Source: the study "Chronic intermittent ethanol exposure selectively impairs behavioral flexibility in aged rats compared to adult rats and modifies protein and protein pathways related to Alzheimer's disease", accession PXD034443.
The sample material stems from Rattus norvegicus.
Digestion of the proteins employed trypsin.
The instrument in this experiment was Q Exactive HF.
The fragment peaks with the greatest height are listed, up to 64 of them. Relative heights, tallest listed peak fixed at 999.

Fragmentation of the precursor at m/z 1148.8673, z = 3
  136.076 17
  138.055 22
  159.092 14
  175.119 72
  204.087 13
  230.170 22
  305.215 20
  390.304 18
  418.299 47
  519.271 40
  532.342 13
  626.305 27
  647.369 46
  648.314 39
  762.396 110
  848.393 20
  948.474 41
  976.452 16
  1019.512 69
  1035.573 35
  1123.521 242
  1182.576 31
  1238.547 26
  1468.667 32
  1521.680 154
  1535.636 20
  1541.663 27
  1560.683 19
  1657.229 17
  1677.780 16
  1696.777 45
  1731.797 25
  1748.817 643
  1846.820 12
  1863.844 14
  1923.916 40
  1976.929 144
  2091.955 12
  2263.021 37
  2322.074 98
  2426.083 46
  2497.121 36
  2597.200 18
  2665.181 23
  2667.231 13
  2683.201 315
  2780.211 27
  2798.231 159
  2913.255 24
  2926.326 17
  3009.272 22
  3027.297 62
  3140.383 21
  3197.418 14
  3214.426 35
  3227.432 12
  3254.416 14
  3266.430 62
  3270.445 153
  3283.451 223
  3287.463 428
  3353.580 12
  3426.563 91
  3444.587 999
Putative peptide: [TMTpro]-LNDDWAYGNDLDARPWDFQAEEC[Carbamidomethyl]ALR 0.99
PTMs: a TMTpro tag on the N-terminus and carbamidomethylation on C23; Chemical formula: C145[13C]7H219N39[15N]2O49S; Precursor mass error: -0.0 ppm; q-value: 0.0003; Neutral mass: 3443.580 Da
Peak assignments: imm Y = 136.076, imm W = 159.092, y1 = 175.119, whole tag = 305.215, a1 = 390.304, b1 = 418.299, y4 = 519.271, b2 = 532.342, b3 = 647.369, y5 = 648.314, b4 = 762.396, y7 = 848.393, b5 = 948.474, y8 = 976.452, b6 = 1019.512, y9 = 1123.521, b7 = 1182.576, y10 = 1238.547, b10 = 1468.667, y12 = 1521.680, y13 = 1677.780, b12 = 1696.777, y14-NH3 = 1731.797, y14 = 1748.817, y15-NH3 = 1846.820, y15 = 1863.844, b14 = 1923.916, y16 = 1976.929, y17 = 2091.955, y19 = 2263.021, b17 = 2322.074, y20 = 2426.083, y21 = 2497.121, b19 = 2597.200, y22-H2O = 2665.181, y22 = 2683.201, y23 = 2798.231, y24 = 2913.255, b22 = 2926.326, y25-H2O = 3009.272, y25 = 3027.297, b24-NH3 = 3140.383, precursor = 3444.587